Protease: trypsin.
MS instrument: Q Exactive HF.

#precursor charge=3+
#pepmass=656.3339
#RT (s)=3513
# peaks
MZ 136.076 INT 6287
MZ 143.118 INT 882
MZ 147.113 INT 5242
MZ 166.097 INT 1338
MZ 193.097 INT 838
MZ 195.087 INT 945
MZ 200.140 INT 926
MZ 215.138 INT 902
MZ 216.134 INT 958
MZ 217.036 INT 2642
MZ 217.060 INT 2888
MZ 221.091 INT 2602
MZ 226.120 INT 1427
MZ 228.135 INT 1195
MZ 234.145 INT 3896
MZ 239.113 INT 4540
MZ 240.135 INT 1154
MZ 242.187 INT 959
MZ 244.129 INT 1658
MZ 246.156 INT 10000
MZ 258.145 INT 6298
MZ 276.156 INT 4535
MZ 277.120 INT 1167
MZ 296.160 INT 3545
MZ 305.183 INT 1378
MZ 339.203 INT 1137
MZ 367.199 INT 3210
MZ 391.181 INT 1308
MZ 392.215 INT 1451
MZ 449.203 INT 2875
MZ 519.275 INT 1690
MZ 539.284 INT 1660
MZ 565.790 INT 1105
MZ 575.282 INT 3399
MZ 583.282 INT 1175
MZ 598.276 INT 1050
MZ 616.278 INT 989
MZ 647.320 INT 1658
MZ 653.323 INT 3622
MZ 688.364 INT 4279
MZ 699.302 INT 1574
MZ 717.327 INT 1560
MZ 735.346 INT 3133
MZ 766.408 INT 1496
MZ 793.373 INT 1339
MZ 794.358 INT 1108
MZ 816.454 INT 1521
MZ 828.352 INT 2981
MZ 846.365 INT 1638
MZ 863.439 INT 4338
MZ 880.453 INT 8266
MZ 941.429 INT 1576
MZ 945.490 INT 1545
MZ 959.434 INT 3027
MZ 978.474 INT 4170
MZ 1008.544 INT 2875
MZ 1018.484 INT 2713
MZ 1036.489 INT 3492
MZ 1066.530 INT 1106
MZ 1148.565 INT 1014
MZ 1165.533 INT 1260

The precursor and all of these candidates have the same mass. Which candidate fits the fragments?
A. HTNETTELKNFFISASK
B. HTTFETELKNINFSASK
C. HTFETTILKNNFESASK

(B)

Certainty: near certain
Matched peaks: {"147.11": "y1", "234.15": "y2", "305.18": "y3", "392.22": "y4", "539.28": "y5", "653.32": "y6", "766.41": "y7", "880.45": "y8", "1008.54": "y9", "239.11": "b2", "616.28": "b5", "717.33": "b6", "846.37": "b7", "959.43": "b8", "216.13": "y2-H2O", "863.44": "y8-NH3", "699.30": "b6-H2O", "828.35": "b7-H2O", "941.43": "b8-H2O"}